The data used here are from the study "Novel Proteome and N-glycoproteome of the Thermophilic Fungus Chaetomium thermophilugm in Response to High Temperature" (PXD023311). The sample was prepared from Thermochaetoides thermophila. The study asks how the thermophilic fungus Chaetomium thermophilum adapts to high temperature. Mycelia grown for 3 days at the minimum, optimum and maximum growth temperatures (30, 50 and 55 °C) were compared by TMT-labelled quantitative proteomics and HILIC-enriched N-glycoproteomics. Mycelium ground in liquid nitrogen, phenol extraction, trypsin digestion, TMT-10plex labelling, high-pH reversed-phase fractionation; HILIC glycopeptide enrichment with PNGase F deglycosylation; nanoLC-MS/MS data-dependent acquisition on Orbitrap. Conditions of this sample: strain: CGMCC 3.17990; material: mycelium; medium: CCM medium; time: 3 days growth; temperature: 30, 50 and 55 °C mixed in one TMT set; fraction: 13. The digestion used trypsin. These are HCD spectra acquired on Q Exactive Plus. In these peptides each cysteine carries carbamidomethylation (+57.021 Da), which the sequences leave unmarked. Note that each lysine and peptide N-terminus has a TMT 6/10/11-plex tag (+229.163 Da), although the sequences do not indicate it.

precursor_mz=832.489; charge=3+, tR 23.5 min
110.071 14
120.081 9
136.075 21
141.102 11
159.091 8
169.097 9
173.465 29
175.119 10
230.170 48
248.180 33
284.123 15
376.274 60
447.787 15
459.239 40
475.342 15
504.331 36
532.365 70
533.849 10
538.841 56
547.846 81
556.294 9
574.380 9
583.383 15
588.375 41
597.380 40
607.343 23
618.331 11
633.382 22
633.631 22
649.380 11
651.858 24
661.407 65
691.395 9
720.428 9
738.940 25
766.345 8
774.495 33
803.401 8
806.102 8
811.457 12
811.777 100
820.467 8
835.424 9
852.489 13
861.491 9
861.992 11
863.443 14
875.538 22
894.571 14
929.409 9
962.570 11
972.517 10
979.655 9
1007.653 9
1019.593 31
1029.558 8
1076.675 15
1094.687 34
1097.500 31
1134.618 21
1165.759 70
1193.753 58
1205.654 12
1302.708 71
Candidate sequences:
1. LRPGAVAISVPADGSTLEGVK [firm]
Modifications: only the fixed ones | Chemical formula: C105[13C]8H193N27[15N]2O33 | Monoisotopic mass: 2494.4525 Da | Share of listed intensity explained: 66% | Bond coverage: 14 of 20 | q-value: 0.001 | Source protein: Reductase-like protein (CTHT_0068090, G0SGZ3) | Position in protein: 68-88 | Taxon: Chaetomium thermophilum | Cleavage: one end was not made by the enzyme
Marked peaks:
  141.102 internal PA-CO
  169.097 internal PA
  230.170 tag ion
  284.123 internal PAD
  376.274 y1
  447.787 b7^2
  475.342 y2
  504.331 b8^2
  532.365 y3
  538.841 b9-H2O^2
  547.846 b9^2
  588.375 b10-H2O^2
  597.380 b10^2
  651.858 y11^2
  661.407 y4
  738.940 b13^2
  774.495 y5
  852.489 b16-H2O^2
  861.491 b16^2
  861.992 b16^2 13C
  875.538 y6
  894.571 b7
  962.570 y7
  979.655 a8
  1007.653 b8
  1019.593 y8
  1076.675 b9-H2O
  1094.687 b9
  1134.618 y9
  1165.759 a10
  1193.753 b10
  1205.654 y10
  1302.708 y11